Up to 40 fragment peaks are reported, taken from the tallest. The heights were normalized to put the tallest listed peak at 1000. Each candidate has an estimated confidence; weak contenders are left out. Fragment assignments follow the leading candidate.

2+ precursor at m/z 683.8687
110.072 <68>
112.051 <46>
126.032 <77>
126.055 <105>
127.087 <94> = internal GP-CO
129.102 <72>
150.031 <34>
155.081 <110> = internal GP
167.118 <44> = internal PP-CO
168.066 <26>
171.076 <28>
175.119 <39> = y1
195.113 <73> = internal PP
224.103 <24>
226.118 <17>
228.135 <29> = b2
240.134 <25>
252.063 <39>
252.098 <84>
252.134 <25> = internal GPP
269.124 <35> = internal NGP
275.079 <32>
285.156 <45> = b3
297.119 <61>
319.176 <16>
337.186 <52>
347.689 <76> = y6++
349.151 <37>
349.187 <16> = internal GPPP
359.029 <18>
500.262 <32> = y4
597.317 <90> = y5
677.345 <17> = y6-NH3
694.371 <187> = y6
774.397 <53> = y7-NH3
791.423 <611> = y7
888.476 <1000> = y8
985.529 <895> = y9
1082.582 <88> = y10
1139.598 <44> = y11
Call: LNGPPPPPPPMPR (99%)
PTMs: none
Formula: C63H99N17O15S
Mass error: +0.1 ppm
Explained intensity: 81%
Source protein: Uncharacterized protein (A0A913XKG7)
Residues: 42-54
Organism: Exaiptasia diaphana

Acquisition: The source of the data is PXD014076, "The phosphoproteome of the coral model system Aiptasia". The material is from Exaiptasia diaphana. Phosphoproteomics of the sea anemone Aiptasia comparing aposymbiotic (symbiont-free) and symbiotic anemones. Experimental condition: material: whole anemones; extract: TiO2 phosphopeptide enrichment after high pH fractionation. The proteins were cleaved with trypsin. The peak lists were processed by MaxQuant, which moves fragments of known charge to their 1+ m/z.